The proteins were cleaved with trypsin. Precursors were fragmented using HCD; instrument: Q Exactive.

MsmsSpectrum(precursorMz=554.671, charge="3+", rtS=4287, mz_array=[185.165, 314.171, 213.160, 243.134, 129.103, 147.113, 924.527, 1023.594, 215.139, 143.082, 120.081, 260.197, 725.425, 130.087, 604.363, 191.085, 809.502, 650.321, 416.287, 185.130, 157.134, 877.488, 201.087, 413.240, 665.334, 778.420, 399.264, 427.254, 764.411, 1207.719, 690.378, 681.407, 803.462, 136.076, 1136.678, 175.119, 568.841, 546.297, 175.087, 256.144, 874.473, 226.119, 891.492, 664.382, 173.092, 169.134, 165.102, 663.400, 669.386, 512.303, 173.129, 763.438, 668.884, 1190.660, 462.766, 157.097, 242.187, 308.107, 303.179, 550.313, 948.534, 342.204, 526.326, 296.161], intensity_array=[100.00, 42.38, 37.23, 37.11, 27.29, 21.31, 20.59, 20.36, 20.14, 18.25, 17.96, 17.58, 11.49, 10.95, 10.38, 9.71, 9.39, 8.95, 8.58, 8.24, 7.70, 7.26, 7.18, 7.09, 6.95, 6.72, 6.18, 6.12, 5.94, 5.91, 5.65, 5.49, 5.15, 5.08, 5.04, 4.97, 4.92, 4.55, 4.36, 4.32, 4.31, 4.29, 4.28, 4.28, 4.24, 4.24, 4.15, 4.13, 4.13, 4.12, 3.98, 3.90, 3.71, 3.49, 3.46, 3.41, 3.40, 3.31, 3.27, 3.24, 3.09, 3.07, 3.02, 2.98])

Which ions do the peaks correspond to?
y1 +K at 147.113; y2 +I at 260.197; y4 +GV at 416.287; y6 +QH at 681.407; y7 +K at 809.502; y8 +D at 924.527; y8 2+ at 462.766; y9 +V at 1023.594; y9 2+ at 512.303; y10 +L at 1136.678; y10 2+ at 568.841; y11 +A at 1207.719; y11 2+ at 604.363; y12 2+ +E at 668.884; y13 2+ +L at 725.425; b2 +LV at 213.160; b5 +LEA at 526.326; y1-H2O at 129.103; y1-NH3 at 130.087; y2-H2O at 242.187; y4-NH3 at 399.264; y6-NH3 at 664.382; a2 at 185.165; int(GV) at 157.097; int(AL-CO) at 157.134; int(EA-CO) at 173.092; int(AL) at 185.130; int(EA) at 201.087; int(LE-CO) at 215.139; int(LE) at 243.134; int(LEA-H2O) at 296.161; int(LEA) at 314.171; int(VLE) at 342.204; int(VLEA) at 413.240; int(LEAL) at 427.254; y12 2+ iso1 at 669.386

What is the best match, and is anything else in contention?
LVLEALVDKQHGVIK
Assignment confidence: 0.99
Next best: none found

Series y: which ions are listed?
y1, y2, y4, y6, y7, y8, y9, y10, y11, y12 and y13.

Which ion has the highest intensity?
m/z 185.165 is assigned as a2, that is, the first 2 residues (LV), charge 1+, minus CO.

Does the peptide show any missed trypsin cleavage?
1, C-terminal to K9.

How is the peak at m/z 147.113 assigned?
Ion y1 is the peak at m/z 147.113: the last residue (K), charge 1+.